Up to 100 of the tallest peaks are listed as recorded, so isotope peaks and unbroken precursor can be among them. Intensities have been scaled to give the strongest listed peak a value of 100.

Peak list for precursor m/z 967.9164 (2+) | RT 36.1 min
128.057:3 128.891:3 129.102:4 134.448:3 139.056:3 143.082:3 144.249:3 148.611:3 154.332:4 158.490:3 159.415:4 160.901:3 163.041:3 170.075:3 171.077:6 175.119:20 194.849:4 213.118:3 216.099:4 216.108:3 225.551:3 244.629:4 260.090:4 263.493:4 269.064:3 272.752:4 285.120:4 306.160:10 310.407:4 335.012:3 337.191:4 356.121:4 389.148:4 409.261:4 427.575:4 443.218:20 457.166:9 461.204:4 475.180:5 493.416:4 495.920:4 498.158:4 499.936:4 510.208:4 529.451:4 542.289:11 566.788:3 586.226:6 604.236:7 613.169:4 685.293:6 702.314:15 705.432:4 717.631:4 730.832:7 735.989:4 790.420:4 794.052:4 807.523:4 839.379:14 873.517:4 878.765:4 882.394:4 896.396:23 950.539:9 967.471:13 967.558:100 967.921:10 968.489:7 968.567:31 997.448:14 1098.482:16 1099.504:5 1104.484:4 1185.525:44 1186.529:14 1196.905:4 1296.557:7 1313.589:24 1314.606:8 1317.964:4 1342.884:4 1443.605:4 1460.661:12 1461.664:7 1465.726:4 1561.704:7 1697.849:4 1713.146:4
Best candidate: GDGGSTFQSTTGHC(+57.02)VHMR
Conf.: 99%
PTMs: carbamidomethylation on C14
Explained intensity: 42%
Protein: Heterogeneous nuclear ribonucleoprotein H (HNRNPH1, P31943)
Position in protein: 277-294
Organism: Homo sapiens
Observed mass: 1933.818 Da
Explained peaks:
m/z 1185.525: y10
m/z 1313.589: y11
m/z 896.396: y7
m/z 175.119: y1
m/z 443.218: y3
m/z 702.314: y5
m/z 997.448: y8
m/z 1186.529: y10+i
m/z 839.379: y6
m/z 1460.661: y12
m/z 542.289: y4
m/z 306.160: y2
m/z 967.921: parent^2
m/z 457.166: b6-H2O
m/z 604.236: b7-H2O
m/z 1296.557: y11-NH3
m/z 1561.704: y13
m/z 1461.664: y12+i
m/z 730.832: y12^2
m/z 685.293: y5-NH3
m/z 475.180: b6
m/z 356.121: b5-H2O
m/z 216.099: int. QS

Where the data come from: The sample was sourced from Homo sapiens. Sample details: clinical group: histologically normal; time: adult; material: CD4+ T cells; extract: basic reversed-phase peptide fractionation; method: basic reversed-phase fractionation, LTQ Orbitrap Elite; fraction: 14. MS/MS fragmentation: HCD.